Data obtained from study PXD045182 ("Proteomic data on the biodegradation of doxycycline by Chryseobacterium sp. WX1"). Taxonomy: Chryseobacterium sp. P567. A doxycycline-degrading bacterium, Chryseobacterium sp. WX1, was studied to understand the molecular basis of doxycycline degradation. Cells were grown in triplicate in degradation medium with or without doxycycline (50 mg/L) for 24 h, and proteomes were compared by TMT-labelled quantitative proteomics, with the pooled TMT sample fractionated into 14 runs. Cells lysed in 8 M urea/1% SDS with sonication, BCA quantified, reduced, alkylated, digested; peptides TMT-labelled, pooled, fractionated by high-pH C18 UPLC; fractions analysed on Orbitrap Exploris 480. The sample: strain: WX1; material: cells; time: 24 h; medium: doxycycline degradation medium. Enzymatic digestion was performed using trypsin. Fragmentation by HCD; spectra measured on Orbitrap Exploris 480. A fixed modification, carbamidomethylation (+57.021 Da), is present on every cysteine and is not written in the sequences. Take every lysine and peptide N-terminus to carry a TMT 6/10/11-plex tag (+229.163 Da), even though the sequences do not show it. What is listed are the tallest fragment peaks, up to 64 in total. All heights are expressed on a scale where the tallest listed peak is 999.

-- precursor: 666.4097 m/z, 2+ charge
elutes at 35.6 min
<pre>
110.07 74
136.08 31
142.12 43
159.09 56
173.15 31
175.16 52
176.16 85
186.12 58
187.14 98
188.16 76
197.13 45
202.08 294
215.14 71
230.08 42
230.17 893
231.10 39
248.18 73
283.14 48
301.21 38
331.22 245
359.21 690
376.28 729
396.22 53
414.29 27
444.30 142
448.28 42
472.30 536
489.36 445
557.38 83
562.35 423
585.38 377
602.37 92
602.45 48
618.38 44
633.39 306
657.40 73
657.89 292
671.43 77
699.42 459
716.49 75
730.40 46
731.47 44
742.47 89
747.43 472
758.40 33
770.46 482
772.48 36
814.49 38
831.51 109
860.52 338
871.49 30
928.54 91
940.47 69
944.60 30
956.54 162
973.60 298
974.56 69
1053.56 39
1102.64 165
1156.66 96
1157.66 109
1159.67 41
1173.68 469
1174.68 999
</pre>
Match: ELLNAWK (confidence 99%)
PTMs: only the fixed ones
Elemental formula: C57[13C]8H104N12[15N]2O15
Calculated monoisotopic mass: 1330.8015 Da
Mass error: +2.5 ppm
Bonds covered: 6 of 6
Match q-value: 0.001
Neutral mass: 1330.805 Da
Explained peaks: 159.09 (imm. W), 230.17 (cleaved tag), 331.22 (a1), 359.21 (b1), 376.28 (y1), 444.30 (a2), 472.30 (b2), 557.38 (a3), 562.35 (y2), 585.38 (b3), 633.39 (y3), 657.40 (precursor-H2O 2+), 657.89 (precursor-NH3 2+), 671.43 (a4), 699.42 (b4), 730.40 (y4-NH3), 742.47 (a5), 747.43 (y4), 770.46 (b5), 860.52 (y5), 928.54 (a6), 956.54 (b6), 973.60 (y6)